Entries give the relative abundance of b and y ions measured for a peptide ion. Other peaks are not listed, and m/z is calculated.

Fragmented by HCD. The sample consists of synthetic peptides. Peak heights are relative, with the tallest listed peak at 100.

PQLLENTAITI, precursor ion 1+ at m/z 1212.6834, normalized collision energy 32
> 226.119 (69) = b2+
> 339.203 (100) = b3+
> 452.287 (37) = b4+
> 581.329 (31) = b5+
> 695.372 (12) = b6+
> 867.457 (10) = b8+

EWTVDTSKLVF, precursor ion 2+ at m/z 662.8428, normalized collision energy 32
> 166.086 (100) = y1+
> 265.155 (33) = y2+
> 316.129 (41) = b2+
> 378.239 (2) = y3+
> 417.177 (30) = b3+
> 474.227 (2) = b8++
> 506.334 (20) = y4+
> 516.245 (5) = b4+
> 580.303 (2) = b10++
> 593.366 (17) = y5+
> 631.272 (4) = b5+
> 694.413 (23) = y6+
> 732.320 (5) = b6+
> 809.440 (53) = y7+
> 819.352 (6) = b7+
> 908.509 (22) = y8+
> 947.447 (13) = b8+
> 1009.556 (33) = y9+
> 1060.531 (40) = b9+
> 1159.599 (11) = b10+

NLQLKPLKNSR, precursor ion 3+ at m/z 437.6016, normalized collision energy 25
> 175.119 (2) = y1+
> 228.134 (18) = b2+
> 252.648 (2) = y4++
> 262.151 (1) = y2+
> 309.190 (1) = y5++
> 356.193 (8) = b3+
> 357.716 (25) = y6++
> 376.194 (11) = y3+
> 421.764 (17) = y7++
> 469.277 (2) = b4+
> 478.306 (35) = y8++
> 504.289 (5) = y4+
> 542.335 (100) = y9++
> 598.877 (20) = y10++
> 617.373 (2) = y5+
> 714.426 (29) = y6+
> 807.509 (1) = b7+
> 842.521 (3) = y7+
> 955.605 (1) = y8+

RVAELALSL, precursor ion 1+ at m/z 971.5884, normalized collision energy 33
> 219.134 (14) = y2+
> 256.177 (13) = b2+
> 327.214 (18) = b3+
> 456.257 (100) = b4+
> 569.341 (30) = b5+
> 640.378 (30) = b6+
> 753.462 (37) = b7+
> 840.494 (65) = b8+

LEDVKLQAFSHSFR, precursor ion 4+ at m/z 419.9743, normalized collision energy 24
> 175.119 (2) = y1+
> 243.134 (16) = b2+
> 273.643 (7) = y4++
> 317.159 (6) = y5++
> 322.187 (3) = y2+
> 358.161 (4) = b3+
> 364.858 (1) = y9+++
> 390.693 (5) = y6++
> 407.556 (17) = y10+++
> 409.219 (15) = y3+
> 426.212 (7) = y7++
> 440.579 (35) = y11+++
> 457.229 (1) = b4+
> 478.921 (100) = y12+++
> 490.241 (7) = y8++
> 521.935 (77) = y13+++
> 546.278 (10) = y4+
> 546.783 (25) = y9++
> 585.324 (1) = b5+
> 610.830 (25) = y10++
> 633.310 (15) = y5+
> 660.365 (4) = y11++
> 717.878 (1) = y12++
> 780.379 (5) = y6+
> 851.416 (6) = y7+
> 979.474 (1) = y8+
> 1092.558 (1) = y9+

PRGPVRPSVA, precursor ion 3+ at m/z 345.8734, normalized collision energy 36
> 127.584 (6) = b2++
> 156.095 (5) = b3++
> 189.123 (2) = y2+
> 254.156 (52) = b5++
> 254.161 (52) = b2+
> 311.183 (14) = b3+
> 332.206 (100) = b6++
> 380.732 (32) = b7++
> 408.235 (3) = b4+
> 424.248 (66) = b8++
> 507.304 (37) = b5+
> 529.309 (4) = y5+
> 663.405 (6) = b6+
> 760.458 (5) = b7+
> 847.490 (8) = b8+